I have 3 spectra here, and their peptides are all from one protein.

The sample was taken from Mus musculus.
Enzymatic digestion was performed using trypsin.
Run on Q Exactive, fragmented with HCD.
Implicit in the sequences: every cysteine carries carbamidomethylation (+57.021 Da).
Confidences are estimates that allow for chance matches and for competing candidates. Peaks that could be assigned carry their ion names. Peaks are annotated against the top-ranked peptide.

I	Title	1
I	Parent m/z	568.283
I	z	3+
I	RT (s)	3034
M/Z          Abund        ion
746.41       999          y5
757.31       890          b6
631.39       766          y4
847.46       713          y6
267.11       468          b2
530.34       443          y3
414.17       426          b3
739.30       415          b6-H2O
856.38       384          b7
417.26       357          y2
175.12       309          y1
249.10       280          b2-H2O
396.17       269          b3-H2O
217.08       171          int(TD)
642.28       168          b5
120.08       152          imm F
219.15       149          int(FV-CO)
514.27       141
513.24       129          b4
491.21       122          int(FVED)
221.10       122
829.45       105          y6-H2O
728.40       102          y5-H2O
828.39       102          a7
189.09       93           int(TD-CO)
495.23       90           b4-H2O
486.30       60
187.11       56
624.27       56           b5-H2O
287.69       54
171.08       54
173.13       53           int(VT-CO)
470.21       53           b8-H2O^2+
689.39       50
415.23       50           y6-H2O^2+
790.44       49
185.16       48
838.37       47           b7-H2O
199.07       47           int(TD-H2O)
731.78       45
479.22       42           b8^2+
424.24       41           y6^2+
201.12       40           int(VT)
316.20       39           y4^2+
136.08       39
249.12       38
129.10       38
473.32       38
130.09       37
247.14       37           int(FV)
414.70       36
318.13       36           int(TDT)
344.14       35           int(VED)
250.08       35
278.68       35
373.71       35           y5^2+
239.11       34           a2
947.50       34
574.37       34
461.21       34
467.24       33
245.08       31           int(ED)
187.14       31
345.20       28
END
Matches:
1) EHFVEDVTDTLK(gg)R (prob. 99%)

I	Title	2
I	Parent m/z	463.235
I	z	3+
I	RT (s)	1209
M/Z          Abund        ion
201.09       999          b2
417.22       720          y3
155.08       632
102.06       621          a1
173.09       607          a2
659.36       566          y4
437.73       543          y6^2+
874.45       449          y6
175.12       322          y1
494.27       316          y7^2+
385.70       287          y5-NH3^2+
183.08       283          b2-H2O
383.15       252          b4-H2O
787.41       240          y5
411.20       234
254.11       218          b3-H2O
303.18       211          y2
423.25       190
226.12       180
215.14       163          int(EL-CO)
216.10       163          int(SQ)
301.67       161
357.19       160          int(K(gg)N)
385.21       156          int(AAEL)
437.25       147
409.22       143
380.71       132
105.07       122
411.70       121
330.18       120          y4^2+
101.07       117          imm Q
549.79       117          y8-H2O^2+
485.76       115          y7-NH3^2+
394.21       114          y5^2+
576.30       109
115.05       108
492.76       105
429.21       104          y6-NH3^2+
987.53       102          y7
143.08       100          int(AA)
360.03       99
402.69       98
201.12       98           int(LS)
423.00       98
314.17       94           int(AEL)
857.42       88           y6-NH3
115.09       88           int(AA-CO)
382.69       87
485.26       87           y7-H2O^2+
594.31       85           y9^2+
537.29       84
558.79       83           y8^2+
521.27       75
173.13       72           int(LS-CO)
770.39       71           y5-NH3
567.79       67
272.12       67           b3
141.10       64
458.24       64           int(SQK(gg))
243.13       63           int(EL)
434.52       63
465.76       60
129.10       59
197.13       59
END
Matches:
1) EAAELSQK(gg)NQR (prob. 99%)

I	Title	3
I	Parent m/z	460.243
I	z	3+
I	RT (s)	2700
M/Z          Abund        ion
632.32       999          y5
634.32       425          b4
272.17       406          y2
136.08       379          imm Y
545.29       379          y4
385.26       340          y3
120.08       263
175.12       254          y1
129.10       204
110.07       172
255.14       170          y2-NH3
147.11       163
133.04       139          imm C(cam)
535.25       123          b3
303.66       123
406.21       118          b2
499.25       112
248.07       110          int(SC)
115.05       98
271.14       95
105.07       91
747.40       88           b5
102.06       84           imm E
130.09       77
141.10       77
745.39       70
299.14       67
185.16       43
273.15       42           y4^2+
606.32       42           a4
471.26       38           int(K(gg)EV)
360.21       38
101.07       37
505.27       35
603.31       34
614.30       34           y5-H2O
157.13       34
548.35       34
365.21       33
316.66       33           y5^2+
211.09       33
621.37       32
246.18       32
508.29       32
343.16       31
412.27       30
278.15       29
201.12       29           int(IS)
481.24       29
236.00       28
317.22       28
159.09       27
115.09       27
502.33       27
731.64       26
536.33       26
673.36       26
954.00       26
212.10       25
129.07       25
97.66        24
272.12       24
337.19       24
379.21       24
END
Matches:
1) YK(gg)EVISCLPR (prob. 99%)

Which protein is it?
Arf-GAP with Rho-GAP domain, ANK repeat and PH domain-containing protein 3 (Arap3, Q8R5G7).